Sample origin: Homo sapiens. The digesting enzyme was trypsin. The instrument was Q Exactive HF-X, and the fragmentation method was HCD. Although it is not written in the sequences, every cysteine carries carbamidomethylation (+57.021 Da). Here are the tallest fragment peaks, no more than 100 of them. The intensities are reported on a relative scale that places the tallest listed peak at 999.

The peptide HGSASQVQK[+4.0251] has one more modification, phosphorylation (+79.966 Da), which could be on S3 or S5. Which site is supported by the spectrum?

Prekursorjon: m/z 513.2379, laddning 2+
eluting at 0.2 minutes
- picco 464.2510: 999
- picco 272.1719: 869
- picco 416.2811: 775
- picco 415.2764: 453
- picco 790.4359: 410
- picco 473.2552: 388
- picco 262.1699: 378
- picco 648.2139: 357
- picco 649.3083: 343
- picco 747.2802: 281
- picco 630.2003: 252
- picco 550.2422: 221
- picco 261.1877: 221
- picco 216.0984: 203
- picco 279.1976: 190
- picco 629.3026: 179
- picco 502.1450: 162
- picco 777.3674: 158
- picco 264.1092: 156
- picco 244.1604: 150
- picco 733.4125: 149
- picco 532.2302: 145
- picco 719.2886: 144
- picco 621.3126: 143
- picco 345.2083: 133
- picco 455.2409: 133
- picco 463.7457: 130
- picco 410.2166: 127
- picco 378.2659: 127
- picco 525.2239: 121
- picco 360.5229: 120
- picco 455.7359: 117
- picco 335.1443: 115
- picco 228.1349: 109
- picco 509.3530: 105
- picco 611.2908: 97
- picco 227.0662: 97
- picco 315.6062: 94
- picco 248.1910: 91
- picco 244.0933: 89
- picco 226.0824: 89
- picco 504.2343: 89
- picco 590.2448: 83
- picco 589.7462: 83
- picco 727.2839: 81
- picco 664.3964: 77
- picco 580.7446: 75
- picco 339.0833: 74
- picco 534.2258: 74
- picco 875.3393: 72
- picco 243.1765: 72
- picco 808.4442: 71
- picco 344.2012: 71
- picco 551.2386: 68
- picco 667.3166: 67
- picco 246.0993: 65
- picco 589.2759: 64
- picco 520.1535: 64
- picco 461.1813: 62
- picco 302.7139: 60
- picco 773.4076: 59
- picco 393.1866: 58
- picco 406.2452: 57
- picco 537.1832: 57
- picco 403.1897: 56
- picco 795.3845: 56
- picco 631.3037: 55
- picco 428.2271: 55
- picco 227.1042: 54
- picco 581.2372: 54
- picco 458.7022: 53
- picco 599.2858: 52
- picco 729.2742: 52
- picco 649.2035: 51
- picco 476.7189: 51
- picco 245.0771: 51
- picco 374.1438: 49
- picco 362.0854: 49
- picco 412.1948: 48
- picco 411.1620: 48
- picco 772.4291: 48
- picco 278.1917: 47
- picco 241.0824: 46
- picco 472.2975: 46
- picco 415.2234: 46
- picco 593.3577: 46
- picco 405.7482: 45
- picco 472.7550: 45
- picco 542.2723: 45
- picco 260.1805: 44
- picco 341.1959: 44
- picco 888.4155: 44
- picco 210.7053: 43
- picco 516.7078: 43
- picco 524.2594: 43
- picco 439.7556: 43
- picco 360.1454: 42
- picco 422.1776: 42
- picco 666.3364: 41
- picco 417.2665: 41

The site turns out to be S3: HGS[+79.9663]ASQVQK[+4.0251]. With the modification on S3 there is a fit to b3 at 362.0854, y5 at 593.3577 and y6 at 664.3964; with it on S5 there is not.

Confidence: 99%
Matched peaks:
mz,ion
279.20,y2
378.27,y3
593.36,y5
664.40,y6
888.42,y8
362.09,b3
520.15,b5
648.21,b6
747.28,b7
374.14,b7²⁺
875.34,b8
261.19,y2-H2O
262.17,y2-NH3
733.41,y7-H3PO4
790.44,y8-H3PO4
264.11,b3-H3PO4
335.14,b4-H3PO4
422.18,b5-H3PO4
502.15,b5-H2O
550.24,b6-H3PO4
630.20,b6-H2O
315.61,b6-H2O²⁺
649.31,b7-H3PO4
729.27,b7-H2O
777.37,b8-H3PO4
719.29,a7
464.25,precursor-H3PO4²⁺
504.23,precursor-H2O²⁺